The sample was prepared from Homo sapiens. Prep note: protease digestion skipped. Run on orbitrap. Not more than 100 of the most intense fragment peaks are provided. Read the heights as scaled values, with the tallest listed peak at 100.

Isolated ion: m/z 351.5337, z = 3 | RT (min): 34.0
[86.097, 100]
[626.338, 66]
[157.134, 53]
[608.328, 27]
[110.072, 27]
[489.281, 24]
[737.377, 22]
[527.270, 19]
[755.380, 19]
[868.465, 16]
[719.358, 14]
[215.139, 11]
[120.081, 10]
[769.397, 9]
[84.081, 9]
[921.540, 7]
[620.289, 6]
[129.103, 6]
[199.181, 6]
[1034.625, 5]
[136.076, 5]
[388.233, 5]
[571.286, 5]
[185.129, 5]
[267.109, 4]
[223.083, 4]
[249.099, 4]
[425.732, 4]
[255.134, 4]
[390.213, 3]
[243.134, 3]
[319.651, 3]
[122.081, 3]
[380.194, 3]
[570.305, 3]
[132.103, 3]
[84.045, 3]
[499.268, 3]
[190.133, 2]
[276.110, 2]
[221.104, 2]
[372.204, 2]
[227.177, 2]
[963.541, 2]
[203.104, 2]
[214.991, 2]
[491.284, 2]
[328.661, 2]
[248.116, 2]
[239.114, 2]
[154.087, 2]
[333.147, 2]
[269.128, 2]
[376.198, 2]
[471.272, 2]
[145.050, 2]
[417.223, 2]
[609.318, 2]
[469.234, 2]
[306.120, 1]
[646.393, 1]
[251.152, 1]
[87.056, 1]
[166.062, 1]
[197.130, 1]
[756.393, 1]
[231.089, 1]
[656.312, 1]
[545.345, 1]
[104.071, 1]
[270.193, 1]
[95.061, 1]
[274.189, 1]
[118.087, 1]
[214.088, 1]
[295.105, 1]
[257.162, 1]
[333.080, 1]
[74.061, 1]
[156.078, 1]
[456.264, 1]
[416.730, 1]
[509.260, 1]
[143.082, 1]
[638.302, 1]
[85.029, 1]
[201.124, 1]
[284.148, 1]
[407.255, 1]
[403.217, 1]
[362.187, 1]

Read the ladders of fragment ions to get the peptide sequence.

The precursor at m/z 351.5337, charge 3+, has a neutral mass of 1051.579 Da.

We read the y series from the C-terminus, starting from water plus a proton (19.018):
y1 118.087: +99.069 = V
y2 274.189: +156.102 = R
y3 388.233: +114.044 = N
y4 489.281: +101.048 = T
y5 626.338: +137.057 = H
y6 755.380: +129.042 = E
y7 868.465: +113.085 = L/I
From the final y ion to the whole peptide (MH+): 184.12 = tentatively A + L/I, order unknown

So far the sequence reads [gap 184.12]LEHTNRV, with masses in place of the unread parts. L is written for L/I.

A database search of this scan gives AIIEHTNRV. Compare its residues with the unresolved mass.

184.12: AI, 184.121 by calculation
Calculated mass 1051.577 Da; observed 1051.579 Da.

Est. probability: 99%
Annotated peaks:
mz,ion
86.097,immonium L/I
626.338,y5+
157.134,a2+
608.328,y5-H2O+
110.072,immonium H
489.281,y4+
737.377,y6-H2O+
755.380,y6+
868.465,y7+
215.139,internal IE-CO
199.181,internal II-CO
388.233,y3+
185.129,b2+
267.109,internal EH
249.099,internal EH-H2O
425.732,y7-H2O++
390.213,b7++
243.134,internal IE
380.194,internal IEH
84.045,immonium E-H2O
221.104,internal HT-H2O
372.204,internal TNR
227.177,internal II
963.541,y8-H2O+
491.284,y8++
239.114,internal HT
471.272,y4-H2O+
609.318,y5-NH3+
87.056,immonium N
274.189,y2+
118.087,y1+
257.162,y2-NH3+
74.061,immonium T
509.260,internal HTNR
362.187,internal IEH-H2O